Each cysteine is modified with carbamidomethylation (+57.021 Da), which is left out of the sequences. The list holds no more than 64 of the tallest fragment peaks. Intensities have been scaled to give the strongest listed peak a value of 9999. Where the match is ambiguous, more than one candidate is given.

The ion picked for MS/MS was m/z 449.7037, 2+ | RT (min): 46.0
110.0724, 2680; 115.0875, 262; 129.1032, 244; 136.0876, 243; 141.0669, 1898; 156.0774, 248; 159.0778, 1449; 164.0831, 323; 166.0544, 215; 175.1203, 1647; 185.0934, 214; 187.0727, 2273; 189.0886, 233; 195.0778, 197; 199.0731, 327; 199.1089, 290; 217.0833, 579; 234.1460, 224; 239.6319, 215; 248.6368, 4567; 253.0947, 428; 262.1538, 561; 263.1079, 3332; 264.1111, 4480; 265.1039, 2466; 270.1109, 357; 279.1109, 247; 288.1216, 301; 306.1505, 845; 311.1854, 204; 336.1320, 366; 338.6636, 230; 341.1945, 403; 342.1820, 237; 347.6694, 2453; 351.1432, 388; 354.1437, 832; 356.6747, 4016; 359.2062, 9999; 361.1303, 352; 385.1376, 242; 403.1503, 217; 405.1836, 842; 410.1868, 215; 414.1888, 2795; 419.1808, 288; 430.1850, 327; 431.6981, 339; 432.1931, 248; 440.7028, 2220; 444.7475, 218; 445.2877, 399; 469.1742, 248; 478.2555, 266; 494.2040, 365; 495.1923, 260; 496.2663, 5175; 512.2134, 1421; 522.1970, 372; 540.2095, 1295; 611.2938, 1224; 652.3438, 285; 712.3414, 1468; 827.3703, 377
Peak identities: {"y1 +R": 175.1203, "y2 +S": 262.1538, "y3 +P": 359.2062, "y4 +H": 496.2663, "y4^2": 248.6368, "y5 +D": 611.2938, "y5^2": 306.1505, "y6 +T": 712.3414, "y6^2": 356.6747, "y7 +D": 827.3703, "y7^2": 414.1888, "b2 +AD": 187.0727, "b3 +T": 288.1216, "b4 +D": 403.1503, "b5 +H": 540.2095, "y3-18": 341.1945, "y3-17": 342.1820, "y4-18": 478.2555, "y4-18^2": 239.6319, "y6-18^2": 347.6694, "y7-18^2": 405.1836, "b3-18": 270.1109, "b4-18": 385.1376, "b5-18": 522.1970, "a2": 159.0778, "a5": 512.2134, "prec-18^2": 440.7028, "PS internal": 185.0934, "DT-28 internal": 189.0886, "DT-18 internal": 199.0731, "DT internal": 217.0833, "DH internal": 253.0947, "TDH-18 internal": 336.1320, "TDH internal": 354.1437, "DTDH internal": 469.1742, "immonium H": 110.0724}
Peptide call: ADTDHPSR, probability 99%
Explained intensity: 74%
Protein: Serine/threonine-protein kinase PAK 4 (PAK4, O96013)
Protein's organism: Homo sapiens
Observed mass: 897.393 Da

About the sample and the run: The sample was sourced from Homo sapiens. Sample conditions: extract: multidrug inhibitor bead kinase enrichment; method: 2 m monolithic silica-C18 column, Q Exactive. Proteolysis was carried out with trypsin. Dissociation method: HCD.